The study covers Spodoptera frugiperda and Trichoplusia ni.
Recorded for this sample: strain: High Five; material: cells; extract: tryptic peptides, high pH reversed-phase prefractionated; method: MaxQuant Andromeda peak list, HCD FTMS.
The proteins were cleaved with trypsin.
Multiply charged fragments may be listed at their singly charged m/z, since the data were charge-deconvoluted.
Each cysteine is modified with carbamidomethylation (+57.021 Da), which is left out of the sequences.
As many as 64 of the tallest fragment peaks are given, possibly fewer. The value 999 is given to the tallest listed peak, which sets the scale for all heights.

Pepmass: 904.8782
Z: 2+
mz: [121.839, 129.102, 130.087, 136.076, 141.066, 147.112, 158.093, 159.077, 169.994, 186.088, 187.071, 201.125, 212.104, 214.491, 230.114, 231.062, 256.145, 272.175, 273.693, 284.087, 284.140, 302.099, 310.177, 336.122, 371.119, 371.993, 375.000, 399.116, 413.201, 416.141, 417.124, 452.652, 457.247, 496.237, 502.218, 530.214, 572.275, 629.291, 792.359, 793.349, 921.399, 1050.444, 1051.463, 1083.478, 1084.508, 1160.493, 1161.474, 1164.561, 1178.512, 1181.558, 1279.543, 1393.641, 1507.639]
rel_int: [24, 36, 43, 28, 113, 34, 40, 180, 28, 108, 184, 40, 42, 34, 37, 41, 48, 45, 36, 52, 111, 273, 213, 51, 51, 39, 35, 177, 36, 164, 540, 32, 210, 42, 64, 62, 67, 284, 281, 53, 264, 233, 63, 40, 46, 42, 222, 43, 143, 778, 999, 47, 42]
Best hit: N(deam)ADDITQEEYGDFYK
Reliability: 98%
PTMs: deamidation on N1 | Precursor mass error: -0.3 ppm | Share of listed intensity explained: 70% | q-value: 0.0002 | Measured neutral mass: 1807.742 Da
Interpreted peaks: [(147.112, "y1"), (310.177, "y2"), (457.247, "y3"), (572.275, "y4"), (629.291, "y5"), (792.359, "y6"), (921.399, "y7"), (1050.444, "y8"), (1178.512, "y9"), (1279.543, "y10"), (1507.639, "y12"), (187.071, "b2"), (302.099, "b3"), (417.124, "b4"), (530.214, "b5"), (129.102, "y1-H2O"), (130.087, "y1-NH3"), (1160.493, "y9-H2O"), (1161.474, "y9-NH3"), (284.087, "b3-H2O"), (399.116, "b4-H2O"), (159.077, "a2"), (502.218, "a5"), (212.104, "internal TQ-H2O"), (230.114, "internal TQ"), (231.062, "internal DD"), (336.122, "internal YGD"), (136.076, "imm. Y")]